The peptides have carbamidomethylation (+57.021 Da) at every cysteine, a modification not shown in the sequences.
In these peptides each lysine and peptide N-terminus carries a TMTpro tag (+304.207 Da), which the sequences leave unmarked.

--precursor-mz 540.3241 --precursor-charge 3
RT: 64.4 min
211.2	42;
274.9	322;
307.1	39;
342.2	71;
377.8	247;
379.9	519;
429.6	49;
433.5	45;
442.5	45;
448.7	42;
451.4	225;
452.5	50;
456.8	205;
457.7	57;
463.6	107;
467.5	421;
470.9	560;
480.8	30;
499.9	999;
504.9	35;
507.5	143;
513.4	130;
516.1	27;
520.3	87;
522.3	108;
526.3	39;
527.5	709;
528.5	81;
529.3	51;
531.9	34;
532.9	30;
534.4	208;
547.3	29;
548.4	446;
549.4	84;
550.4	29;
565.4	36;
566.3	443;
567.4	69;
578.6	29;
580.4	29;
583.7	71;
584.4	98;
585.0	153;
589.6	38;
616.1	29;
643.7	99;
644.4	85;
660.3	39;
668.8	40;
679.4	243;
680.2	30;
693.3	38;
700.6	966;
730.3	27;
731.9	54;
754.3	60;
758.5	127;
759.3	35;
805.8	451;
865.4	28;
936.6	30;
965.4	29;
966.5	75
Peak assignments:
451.4: y1
566.3: y2
679.4: y3
865.4: y4
936.6: y5
589.6: y8^2
342.2: b4^2
754.3: b5
377.8: b5^2
470.9: b6^2
527.5: b7^2
585.0: b8^2
584.4: a3
534.4: prec-18^3
452.5: y1 M+1
567.4: y2 M+1
680.2: y3 M+1
Suggested sequence: HLGAAWIDK
Estimated probability: 99%
PTMs: only the fixed ones | Formula: C63[13C]14H121N15[15N]4O18 | Monoisotopic mass: 1617.9488 Da | Explained intensity: 33% | Bonds covered: 6 of 8

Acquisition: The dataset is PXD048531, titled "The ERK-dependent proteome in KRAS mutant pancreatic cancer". Organism: Homo sapiens. Sample conditions: material: cultured cells; health: pancreatic ductal adenocarcinoma (KRAS mutant); extract: total peptides (global proteome); multiplexed conditions: SCH772984 1 uM vs vehicle (DMSO), 1 h and 24 h; fraction: 16. The protease here was trypsin. The instrument in this experiment was Orbitrap Fusion Lumos; ions were fragmented by CID. Fragment masses are of low resolution, good to about 0.5 m/z.